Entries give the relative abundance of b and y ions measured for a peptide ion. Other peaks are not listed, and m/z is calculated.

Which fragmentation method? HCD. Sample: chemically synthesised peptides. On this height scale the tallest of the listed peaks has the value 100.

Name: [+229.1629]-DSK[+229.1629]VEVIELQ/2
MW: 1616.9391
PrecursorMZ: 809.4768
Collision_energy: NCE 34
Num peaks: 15
147.076 9 y1
260.160 5 y2
345.197 6 b1
432.229 1 b2
509.303 53 b5++
558.837 57 b6++
615.379 45 b7++
679.900 100 b8++
736.442 23 b9++
789.487 2 b3
888.555 1 b4
1017.598 4 b5
1116.667 4 b6
1229.751 2 b7
1358.793 3 b8

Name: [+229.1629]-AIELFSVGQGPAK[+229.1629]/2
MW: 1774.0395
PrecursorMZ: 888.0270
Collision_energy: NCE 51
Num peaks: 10
301.207 100 b1
376.276 17 y1
414.291 42 b2
447.313 3 y2
543.334 77 b3
601.387 7 y4
656.418 21 b4
786.467 2 y6
803.486 6 b5
890.518 3 b6

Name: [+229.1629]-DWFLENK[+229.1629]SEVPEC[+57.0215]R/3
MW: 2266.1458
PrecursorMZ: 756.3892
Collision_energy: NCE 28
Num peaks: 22
175.119 20 y1
335.150 100 y2
345.197 35 b1
531.276 11 b2
561.245 28 y4
617.327 3 y8++
660.313 25 y5
674.348 37 y9++
678.345 11 b3
696.390 41 b7++
738.869 15 y10++
739.906 46 b8++
791.429 10 b4
795.411 12 y11++
804.427 77 b9++
853.961 68 b10++
868.946 10 y12++
876.388 8 y7
920.472 13 b5
961.985 20 y13++
967.009 61 b12++
1047.024 11 b13++

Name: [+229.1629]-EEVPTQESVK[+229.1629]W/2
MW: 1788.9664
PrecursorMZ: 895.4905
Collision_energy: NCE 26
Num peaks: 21
359.213 11 b1
488.255 40 b2
562.355 19 y2
587.324 80 b3
602.332 2 y8++
651.866 2 y9++
661.423 5 y3
684.377 2 b4
748.456 14 y4
785.424 4 b5
793.445 58 b10++
877.498 10 y5
913.483 6 b6
1005.557 4 y6
1042.525 11 b7
1106.604 4 y7
1129.557 5 b8
1203.657 100 y8
1228.626 9 b9
1302.725 16 y9
1431.768 12 y10

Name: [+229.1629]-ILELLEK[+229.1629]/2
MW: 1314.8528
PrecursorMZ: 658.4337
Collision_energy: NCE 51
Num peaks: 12
343.254 100 b1
376.276 38 y1
456.338 55 b2
487.310 4 y6++
505.318 20 y2
585.381 93 b3
618.402 10 y3
698.465 20 b4
731.486 6 y4
811.549 3 b5
860.529 2 y5
973.613 2 y6

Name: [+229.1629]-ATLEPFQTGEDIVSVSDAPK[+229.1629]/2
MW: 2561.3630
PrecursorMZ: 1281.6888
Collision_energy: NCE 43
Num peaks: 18
301.207 44 b1
376.276 48 y1
402.255 83 b2
473.328 100 y2
515.339 50 b3
544.366 55 y3
644.382 78 b4
659.393 5 y4
741.434 8 b5
746.425 11 y5
845.493 4 y6
888.503 7 b6
932.525 8 y7
1016.561 7 b7
1031.593 3 y8
1117.609 1 b8
1144.677 2 y9
1418.700 5 b11

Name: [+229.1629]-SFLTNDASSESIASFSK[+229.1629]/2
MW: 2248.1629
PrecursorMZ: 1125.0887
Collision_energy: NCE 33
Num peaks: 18
317.202 58 b1
376.276 49 y1
463.308 61 y2
464.271 77 b2
577.355 79 b3
610.376 31 y3
678.402 39 b4
697.408 55 y4
768.445 79 y5
792.445 13 b5
907.472 100 b6
968.561 35 y7
978.509 25 b7
1065.541 23 b8
1184.636 13 y9
1271.668 19 y10
1342.705 49 y11
1368.648 9 b11

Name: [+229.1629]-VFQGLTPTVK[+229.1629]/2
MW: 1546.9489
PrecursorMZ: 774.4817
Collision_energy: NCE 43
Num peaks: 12
329.239 100 b1
376.276 54 y1
475.344 23 y2
476.307 45 b2
604.366 43 b3
661.387 58 b4
673.445 43 y4
774.471 28 b5
875.519 10 b6
944.598 2 y7
1073.619 1 b8
1219.725 1 y9

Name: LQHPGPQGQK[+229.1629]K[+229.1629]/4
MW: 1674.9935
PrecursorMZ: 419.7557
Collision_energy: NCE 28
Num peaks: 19
242.150 2 b2
267.145 5 b5++
367.270 14 y2++
379.209 23 b3
379.701 4 b7++
381.913 20 y6+++
400.920 2 y7+++
408.212 2 b8++
431.300 13 y3++
433.271 54 y8+++
459.810 100 y4++
478.958 10 y9+++
521.644 12 y10+++
523.840 17 y5++
533.283 11 b5
572.366 7 y6++
600.877 11 y7++
630.336 2 b6
649.403 30 y8++

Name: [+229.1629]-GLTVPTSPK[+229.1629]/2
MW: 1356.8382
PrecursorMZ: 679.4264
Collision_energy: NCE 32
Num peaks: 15
287.192 7 b1
376.276 3 y1
400.276 17 b2
473.328 37 y2
501.323 35 b3
560.361 11 y3
600.392 69 b4
661.408 6 y4
697.445 1 b5
758.461 100 y5
798.492 6 b6
857.529 11 y6
885.524 11 b7
958.577 10 y7
1071.661 2 y8